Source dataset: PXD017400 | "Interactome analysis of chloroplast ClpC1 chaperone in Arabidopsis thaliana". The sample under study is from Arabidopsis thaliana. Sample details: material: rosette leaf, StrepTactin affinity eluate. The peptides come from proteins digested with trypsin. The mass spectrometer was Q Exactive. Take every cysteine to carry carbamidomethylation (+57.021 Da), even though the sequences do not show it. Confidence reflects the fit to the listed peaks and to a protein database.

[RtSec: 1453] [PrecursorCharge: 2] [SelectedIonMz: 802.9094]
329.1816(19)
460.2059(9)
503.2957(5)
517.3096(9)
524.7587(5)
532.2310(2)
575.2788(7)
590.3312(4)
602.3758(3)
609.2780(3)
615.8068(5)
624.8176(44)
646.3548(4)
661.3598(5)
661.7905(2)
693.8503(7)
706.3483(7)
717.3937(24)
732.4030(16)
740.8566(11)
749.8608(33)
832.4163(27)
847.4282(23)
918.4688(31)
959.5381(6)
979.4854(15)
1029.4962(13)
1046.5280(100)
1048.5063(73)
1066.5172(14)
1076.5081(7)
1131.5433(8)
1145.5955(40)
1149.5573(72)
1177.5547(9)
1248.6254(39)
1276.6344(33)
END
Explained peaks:
m/z 329.1816: b3
m/z 503.2957: y5
m/z 590.3312: y6
m/z 661.3598: y7
m/z 693.8503: y14-H2O++
m/z 732.4030: y8
m/z 847.4282: y9
m/z 918.4688: y10
m/z 1029.4962: y11-NH3
m/z 1046.5280: y11
m/z 1145.5955: y12
m/z 1276.6344: y13
Peptide call: TVQMVQADAASVGATR (99%)
Mods: none; Molecular formula: C65H113N21O24S; Calculated monoisotopic mass: 1603.7988 Da; Precursor error: +3.4 ppm; Explained intensity: 40%; Bonds covered: 9 of 15; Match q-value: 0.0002; Order taken from the database: T1-Q3, V12-R16